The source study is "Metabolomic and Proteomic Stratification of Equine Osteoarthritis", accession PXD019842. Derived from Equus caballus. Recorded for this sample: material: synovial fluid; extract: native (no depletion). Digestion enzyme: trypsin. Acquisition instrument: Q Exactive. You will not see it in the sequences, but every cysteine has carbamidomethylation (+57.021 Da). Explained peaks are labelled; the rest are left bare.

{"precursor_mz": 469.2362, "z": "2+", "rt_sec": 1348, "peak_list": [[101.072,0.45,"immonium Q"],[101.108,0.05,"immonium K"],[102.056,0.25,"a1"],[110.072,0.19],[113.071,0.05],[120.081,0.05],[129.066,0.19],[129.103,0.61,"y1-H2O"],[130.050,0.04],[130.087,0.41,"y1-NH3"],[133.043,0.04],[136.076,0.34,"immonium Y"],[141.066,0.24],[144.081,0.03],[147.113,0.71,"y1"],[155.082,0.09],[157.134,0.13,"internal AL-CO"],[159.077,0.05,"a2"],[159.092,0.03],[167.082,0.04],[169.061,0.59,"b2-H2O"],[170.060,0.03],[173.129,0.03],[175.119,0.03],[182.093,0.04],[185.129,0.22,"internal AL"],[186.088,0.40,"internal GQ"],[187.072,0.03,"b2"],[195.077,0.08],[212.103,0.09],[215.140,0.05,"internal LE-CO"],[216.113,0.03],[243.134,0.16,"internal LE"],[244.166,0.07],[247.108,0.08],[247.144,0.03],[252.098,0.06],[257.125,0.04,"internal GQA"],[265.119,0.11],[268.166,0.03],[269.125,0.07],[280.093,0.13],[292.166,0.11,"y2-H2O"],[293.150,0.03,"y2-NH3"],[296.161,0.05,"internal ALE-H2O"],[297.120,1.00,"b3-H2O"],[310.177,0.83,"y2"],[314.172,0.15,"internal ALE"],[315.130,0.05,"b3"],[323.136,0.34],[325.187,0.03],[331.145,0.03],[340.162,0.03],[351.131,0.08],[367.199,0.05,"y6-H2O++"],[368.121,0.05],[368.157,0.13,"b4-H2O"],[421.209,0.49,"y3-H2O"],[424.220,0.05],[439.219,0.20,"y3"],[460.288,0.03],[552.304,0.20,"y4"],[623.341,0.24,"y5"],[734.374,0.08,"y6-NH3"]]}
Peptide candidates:
  EGQALEYK 99%
PTMs: none
Formula: C41H64N10O15
Explained intensity: 76%
Bond coverage: 6 of 7
Organism: Equus caballus
Observed mass: 936.458 Da
Residues whose order the peaks leave open: E1-G2